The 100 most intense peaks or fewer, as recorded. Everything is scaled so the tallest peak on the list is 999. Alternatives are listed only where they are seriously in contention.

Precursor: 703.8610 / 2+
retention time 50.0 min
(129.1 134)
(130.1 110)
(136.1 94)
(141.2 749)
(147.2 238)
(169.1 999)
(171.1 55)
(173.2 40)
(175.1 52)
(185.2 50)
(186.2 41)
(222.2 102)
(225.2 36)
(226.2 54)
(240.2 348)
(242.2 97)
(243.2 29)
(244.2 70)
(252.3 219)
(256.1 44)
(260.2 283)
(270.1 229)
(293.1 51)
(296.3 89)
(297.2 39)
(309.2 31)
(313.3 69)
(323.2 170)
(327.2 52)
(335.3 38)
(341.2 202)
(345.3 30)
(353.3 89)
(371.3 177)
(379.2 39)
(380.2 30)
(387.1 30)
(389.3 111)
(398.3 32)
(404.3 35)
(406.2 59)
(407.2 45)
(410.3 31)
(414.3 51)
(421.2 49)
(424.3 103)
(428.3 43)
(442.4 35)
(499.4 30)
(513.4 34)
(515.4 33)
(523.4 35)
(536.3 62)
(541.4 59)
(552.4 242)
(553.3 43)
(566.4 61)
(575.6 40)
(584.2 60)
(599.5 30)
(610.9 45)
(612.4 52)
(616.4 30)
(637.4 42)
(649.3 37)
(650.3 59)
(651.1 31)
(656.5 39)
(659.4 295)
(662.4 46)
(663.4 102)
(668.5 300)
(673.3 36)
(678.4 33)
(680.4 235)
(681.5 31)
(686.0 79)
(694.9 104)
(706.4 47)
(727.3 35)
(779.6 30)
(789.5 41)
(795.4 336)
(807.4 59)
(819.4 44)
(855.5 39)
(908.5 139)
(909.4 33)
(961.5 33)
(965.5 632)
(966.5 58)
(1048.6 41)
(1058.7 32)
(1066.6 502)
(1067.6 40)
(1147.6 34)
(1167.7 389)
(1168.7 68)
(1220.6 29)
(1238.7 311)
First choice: APATTGIDQYELK [0.99]
Chemical formula: C62H99N15O22 | Monoisotopic mass: 1405.7089 Da | Precursor error: -1.0 ppm | Share of listed intensity explained: 74% | Cleavages seen: 12 of 12 | Termini: one end was not made by the enzyme | Residues whose order the peaks leave open: none
Explained peaks:
m/z 129.1: y1-H2O
m/z 136.1: immonium Y
m/z 141.2: a2
m/z 147.2: y1
m/z 169.1: b2
m/z 222.2: b3-H2O
m/z 240.2: b3
m/z 242.2: y2-H2O
m/z 260.2: y2
m/z 313.3: a4
m/z 323.2: b4-H2O
m/z 341.2: b4
m/z 371.3: y3-H2O
m/z 389.3: y3
m/z 398.3: y6^2+
m/z 414.3: a5
m/z 424.3: b5-H2O
m/z 442.4: b5
m/z 499.4: b6
m/z 552.4: y4
m/z 553.3: y4 iso1
m/z 612.4: b7
m/z 659.4: y12-H2O^2+
m/z 662.4: y5-H2O
m/z 663.4: y5-NH3
m/z 668.5: y12^2+
m/z 680.4: y5
m/z 681.5: y5 iso1
m/z 694.9: p-H2O^2+
m/z 727.3: b8
m/z 795.4: y6
m/z 855.5: b9
m/z 908.5: y7
m/z 909.4: y7 iso1
m/z 965.5: y8
m/z 966.5: y8 iso1
m/z 1048.6: y9-H2O
m/z 1066.6: y9
m/z 1067.6: y9 iso1
m/z 1147.6: b11
m/z 1167.7: y10
m/z 1168.7: y10 iso1
m/z 1220.6: y11-H2O
m/z 1238.7: y11

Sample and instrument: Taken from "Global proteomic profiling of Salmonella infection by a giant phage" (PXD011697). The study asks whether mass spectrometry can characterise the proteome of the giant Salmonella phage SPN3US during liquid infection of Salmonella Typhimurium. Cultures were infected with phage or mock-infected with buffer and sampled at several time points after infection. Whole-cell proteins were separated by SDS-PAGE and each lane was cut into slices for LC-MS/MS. Experimental condition: organism: Salmonella enterica serovar Typhimurium; material: cells; medium: M9CA medium with glucose. Enzyme used for proteolysis: trypsin. Source instrument: Orbitrap Fusion Lumos. Expect fragment mass errors of up to 0.5 m/z.